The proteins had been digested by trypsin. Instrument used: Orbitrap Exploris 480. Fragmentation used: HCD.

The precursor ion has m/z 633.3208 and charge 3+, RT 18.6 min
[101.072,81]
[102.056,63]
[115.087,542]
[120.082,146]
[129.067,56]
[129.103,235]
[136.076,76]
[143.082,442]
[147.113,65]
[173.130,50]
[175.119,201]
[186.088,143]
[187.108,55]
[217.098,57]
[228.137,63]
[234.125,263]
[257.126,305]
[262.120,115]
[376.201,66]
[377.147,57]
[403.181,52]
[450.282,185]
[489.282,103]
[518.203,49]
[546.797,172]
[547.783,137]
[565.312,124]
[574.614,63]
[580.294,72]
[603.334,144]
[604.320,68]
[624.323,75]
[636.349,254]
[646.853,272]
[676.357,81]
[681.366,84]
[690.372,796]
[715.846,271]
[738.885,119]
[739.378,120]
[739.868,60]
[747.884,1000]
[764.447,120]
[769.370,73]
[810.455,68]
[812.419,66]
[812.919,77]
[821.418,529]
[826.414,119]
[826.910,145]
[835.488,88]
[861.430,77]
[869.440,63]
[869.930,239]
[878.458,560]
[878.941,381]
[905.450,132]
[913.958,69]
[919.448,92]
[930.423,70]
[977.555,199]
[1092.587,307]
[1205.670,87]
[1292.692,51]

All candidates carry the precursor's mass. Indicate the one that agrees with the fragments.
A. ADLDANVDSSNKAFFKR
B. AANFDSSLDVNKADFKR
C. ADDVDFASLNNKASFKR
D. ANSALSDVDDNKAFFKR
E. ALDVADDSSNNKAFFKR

AANFDSSLDVNKADFKR (B).

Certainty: very strong
Ions assigned:
115.09	a2
120.08	imm(F)
143.08	b2
175.12	y1
186.09	internal AN
234.13	internal NF-CO
257.13	b3
262.12	internal NF
377.15	internal NFD
403.18	internal DSSL
450.28	y3
489.28	y8(2+)
546.80	y9(2+)
565.31	y4
603.33	y10(2+)
636.35	y5
646.85	y11(2+)
681.37	y12-H2O(2+)
690.37	y12(2+)
738.89	y13-H2O(2+)
739.38	y13-NH3(2+)
747.88	y13(2+)
764.45	y6
812.42	y14-H2O(2+)
812.92	y14-H2O(2+) M+1
821.42	y14(2+)
869.44	y15-H2O(2+)
869.93	y15-NH3(2+)
905.45	y16-NH3(2+)
913.96	y16(2+)
977.56	y8
1092.59	y9
1205.67	y10
1292.69	y11